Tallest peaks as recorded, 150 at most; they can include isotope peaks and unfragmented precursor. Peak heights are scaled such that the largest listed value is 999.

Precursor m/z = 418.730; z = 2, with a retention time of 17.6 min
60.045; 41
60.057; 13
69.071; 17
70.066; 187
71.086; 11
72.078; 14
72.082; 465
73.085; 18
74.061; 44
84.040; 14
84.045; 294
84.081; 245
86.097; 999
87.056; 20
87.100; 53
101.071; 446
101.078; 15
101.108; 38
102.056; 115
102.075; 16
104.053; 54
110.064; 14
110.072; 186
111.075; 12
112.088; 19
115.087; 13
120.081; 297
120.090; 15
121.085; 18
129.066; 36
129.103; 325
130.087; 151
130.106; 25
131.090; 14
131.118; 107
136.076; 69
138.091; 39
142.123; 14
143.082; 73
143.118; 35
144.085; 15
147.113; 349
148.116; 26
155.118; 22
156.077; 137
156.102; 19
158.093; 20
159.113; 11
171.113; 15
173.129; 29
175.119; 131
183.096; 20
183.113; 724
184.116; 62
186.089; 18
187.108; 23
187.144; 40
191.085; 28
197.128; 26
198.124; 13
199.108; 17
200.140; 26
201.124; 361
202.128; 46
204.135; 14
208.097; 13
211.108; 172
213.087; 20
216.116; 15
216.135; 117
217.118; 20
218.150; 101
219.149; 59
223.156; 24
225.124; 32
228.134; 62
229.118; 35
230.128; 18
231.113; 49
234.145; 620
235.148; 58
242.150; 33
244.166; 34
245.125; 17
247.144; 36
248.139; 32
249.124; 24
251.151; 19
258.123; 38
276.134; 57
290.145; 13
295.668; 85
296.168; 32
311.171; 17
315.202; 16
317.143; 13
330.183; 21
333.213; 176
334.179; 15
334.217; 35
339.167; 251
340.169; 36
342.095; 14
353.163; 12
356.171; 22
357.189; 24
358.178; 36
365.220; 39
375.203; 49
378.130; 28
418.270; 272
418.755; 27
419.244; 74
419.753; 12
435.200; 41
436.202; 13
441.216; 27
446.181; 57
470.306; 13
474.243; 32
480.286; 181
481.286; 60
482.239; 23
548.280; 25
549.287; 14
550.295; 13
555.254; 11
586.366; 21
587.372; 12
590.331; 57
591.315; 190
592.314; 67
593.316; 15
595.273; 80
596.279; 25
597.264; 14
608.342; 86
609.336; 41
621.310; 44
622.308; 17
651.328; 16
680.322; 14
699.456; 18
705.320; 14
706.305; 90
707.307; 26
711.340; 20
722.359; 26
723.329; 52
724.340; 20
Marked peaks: 147.113 y1, 234.145 y2, 333.213 y3, 480.286 y4, 608.342 y5, 229.118 b2, 129.103 y1-H2O, 130.087 y1-NH3, 216.135 y2-H2O, 217.118 y2-NH3, 315.202 y3-H2O, 590.331 y5-H2O, 591.315 y5-NH3, 295.668 y5-H2O++, 211.108 b2-H2O, 339.167 b3-H2O, 102.056 a1, 201.124 a2, 334.179 FVS internal, 375.203 VQF internal, 60.045 imm S, 72.082 imm V, 84.045 imm E-H2O, 84.081 imm K-NH3, 101.071 imm Q, 101.108 imm K, 120.081 imm F, 73.085 imm V 13C, 121.085 imm F 13C, 130.106 y1-H2O 13C, 131.090 y1-NH3 13C, 148.116 y1 13C, 202.128 a2 13C, 235.148 y2 13C, 296.168 y5-H2O++ 13C, 334.217 y3 13C, 340.169 b3-H2O 13C, 481.286 y4 13C, 592.314 y5-NH3 13C, 593.316 y5-NH3 13C2
Best hit: EVQFVSK (prob. 98%)
Modified residues: none | Monoisotopic mass: 835.4440 Da | Intensity explained: 50% | Cleavages seen: 5 of 6 | Precursor neutral mass: 835.445 Da

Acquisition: The digest was prepared with trypsin. Precursors were fragmented using HCD.